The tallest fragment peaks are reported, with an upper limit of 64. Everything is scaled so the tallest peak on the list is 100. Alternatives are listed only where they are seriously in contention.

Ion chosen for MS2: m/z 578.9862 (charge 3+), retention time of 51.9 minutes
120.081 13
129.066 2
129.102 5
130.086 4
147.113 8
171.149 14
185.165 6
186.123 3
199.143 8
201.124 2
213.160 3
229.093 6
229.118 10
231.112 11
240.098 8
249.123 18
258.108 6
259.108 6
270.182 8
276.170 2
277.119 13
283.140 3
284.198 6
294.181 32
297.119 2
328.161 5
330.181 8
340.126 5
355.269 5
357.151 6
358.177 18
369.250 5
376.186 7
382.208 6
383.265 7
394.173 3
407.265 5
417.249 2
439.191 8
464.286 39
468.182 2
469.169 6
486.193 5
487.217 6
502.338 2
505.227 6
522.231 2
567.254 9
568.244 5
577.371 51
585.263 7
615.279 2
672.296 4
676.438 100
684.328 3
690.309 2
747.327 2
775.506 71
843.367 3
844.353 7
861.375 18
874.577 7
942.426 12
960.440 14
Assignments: 147.113 y1 +K | 294.181 y2 +F | 407.265 y3 +L | 464.286 y4 +G | 577.371 y5 +L | 676.438 y6 +V | 775.506 y7 +V | 874.577 y8 +V | 277.119 b2 +EF | 376.186 b3 +V | 505.227 b4 +E | 690.309 b6 +QG | 747.327 b7 +G | 861.375 b8 +N | 960.440 b9 +V | 129.102 y1-H2O | 130.086 y1-NH3 | 276.170 y2-H2O | 259.108 b2-H2O | 358.177 b3-H2O | 487.217 b4-H2O | 615.279 b5-H2O | 672.296 b6-H2O | 843.367 b8-H2O | 844.353 b8-NH3 | 942.426 b9-H2O | 249.123 a2 | 171.149 internal VV-CO | 185.165 internal VL-CO | 199.143 internal VV | 201.124 internal VE-CO | 213.160 internal VL | 229.093 internal GGN | 229.118 internal VE | 240.098 internal EQ-H2O | 258.108 internal EQ | 270.182 internal VLG | 284.198 internal LGL | 328.161 internal GGNV | 357.151 internal QGGN | 369.250 internal VVLG | 383.265 internal VLGL | 120.081 imm F
Sequences that fit:
  EFVEQGGNVVVLGLFK - secure
PTMs: none | Molecular formula: C81H127N19O23 | From protein: Protein disulfide-isomerase (NEZAVI_LOCUS9495, A0A9P0HDX3) | Position in protein: 144-159 | Taxon: Nezara viridula | Measured neutral mass: 1733.937 Da

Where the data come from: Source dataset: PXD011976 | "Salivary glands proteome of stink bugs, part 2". The sample comes from Nezara viridula. Sample details: material: salivary glands; sex and stage: mature female; extract: soluble protein extract, trypsin digest. The protein sample was treated with trypsin for digestion. Instrument: Q Exactive Plus.